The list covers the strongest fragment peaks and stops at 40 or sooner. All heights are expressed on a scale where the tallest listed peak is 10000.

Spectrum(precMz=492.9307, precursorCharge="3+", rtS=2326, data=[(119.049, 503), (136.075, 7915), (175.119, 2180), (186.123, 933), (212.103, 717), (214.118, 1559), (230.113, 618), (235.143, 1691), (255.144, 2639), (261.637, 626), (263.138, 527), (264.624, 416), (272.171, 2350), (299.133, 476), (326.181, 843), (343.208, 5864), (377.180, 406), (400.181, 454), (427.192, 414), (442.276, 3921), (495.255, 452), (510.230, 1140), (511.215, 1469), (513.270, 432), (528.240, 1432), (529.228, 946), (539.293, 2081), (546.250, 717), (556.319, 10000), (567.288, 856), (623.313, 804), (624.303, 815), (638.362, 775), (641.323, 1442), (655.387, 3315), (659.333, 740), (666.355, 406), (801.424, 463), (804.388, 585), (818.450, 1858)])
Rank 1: QSTQTLYVNVAPR (near certain)
Calculated mass: 1475.7732 Da
Precursor error: -2.0 ppm
Intensity explained: 88%
Source protein: Vascular cell adhesion protein 1 (VCAM1, P19320)
Position in protein: 500-512
Species: Homo sapiens
Observed mass: 1475.770 Da
Fragment ions: 556.319 is y5+ | 136.075 is imm. Y | 343.208 is y3+ | 442.276 is y4+ | 655.387 is y6+ | 255.144 is y2-NH3+ | 272.171 is y2+ | 175.119 is y1+ | 539.293 is y5-NH3+ | 818.450 is y7+ | 235.143 is int(YV-CO) | 214.118 is int(VN) | 641.323 is b6-H2O+ | 528.240 is b5-H2O+ | 529.228 is b5-NH3+ | 186.123 is int(VN-CO) | 326.181 is y3-NH3+ | 638.362 is y6-NH3+ | 659.333 is b6+ | 212.103 is int(TQ-H2O) | 546.250 is b5+ | 230.113 is int(TQ) | 804.388 is b7-H2O+ | 263.138 is int(YV) | 299.133 is b3-H2O+ | 801.424 is y7-NH3+ | 427.192 is b4-H2O+ | 666.355 is y12-NH3++ | 377.180 is int(YVN)

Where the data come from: Sampled organism(s): Homo sapiens. Proteins were cut into peptides with trypsin. MS/MS fragmentation: HCD.